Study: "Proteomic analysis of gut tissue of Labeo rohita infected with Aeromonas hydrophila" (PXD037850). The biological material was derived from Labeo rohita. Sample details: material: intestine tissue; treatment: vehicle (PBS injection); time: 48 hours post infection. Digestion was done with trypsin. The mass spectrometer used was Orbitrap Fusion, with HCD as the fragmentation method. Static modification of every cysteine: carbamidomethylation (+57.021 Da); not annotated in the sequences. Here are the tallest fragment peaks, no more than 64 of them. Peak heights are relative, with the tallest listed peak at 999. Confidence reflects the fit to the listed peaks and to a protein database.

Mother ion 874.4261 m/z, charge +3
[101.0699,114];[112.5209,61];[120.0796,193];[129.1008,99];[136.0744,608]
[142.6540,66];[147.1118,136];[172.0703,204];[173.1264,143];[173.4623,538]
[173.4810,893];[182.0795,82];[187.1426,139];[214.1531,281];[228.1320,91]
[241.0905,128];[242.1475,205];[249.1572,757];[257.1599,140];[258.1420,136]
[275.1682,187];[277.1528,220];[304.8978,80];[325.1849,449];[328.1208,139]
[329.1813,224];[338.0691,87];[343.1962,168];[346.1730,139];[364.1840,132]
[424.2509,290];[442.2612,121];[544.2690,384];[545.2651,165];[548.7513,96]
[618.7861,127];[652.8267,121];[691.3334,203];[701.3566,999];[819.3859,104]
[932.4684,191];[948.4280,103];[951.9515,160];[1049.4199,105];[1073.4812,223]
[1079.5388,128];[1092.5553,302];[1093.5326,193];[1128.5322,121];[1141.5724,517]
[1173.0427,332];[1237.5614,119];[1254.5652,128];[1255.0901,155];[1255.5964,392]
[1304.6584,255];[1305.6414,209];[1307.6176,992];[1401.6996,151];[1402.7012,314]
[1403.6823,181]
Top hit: IYSLNEGYAAHFYPDVTEYLQK
Confidence in the match: 90%
Runners-up: none close
PTMs: none
Matched intensity: 29%
Cleavages seen: 8 of 21
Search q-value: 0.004
Observed mass: 2620.256 Da
Residues whose order the peaks leave open: L4-H11, P14-L20
Peak identities: {"immonium Q": 101.0699, "immonium F": 120.0796, "y1-H2O+": 129.1008, "immonium Y": 136.0744, "y1+": 147.1118, "a2+": 249.1572, "y2-H2O+": 257.1599, "y2-NH3+": 258.1420, "y2+": 275.1682, "b2+": 277.1528, "b3-H2O+": 346.1730, "b3+": 364.1840, "y9+": 1092.5553, "y20++": 1173.0427, "y21++": 1254.5652, "y10+": 1255.5964, "y11+": 1402.7012}